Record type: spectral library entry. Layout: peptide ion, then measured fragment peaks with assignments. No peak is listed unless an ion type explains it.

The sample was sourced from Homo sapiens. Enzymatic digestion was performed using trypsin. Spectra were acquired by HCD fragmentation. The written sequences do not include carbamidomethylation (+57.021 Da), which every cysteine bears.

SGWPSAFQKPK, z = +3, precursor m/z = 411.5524
117.066 7 a2
120.081 23 imm. F
129.102 18 y1-H2O
157.097 10 int. PS-CO
159.092 100 imm. W
185.092 11 int. PS
216.112 6 int. GW-CO
244.107 8 int. GW
244.165 16 y2
276.134 10 int. FQ
331.139 7 b3
451.758 55 y8++
500.316 7 y4
647.388 12 y5
718.424 19 y6
805.455 34 y7
902.512 9 y8
Match probability: 99%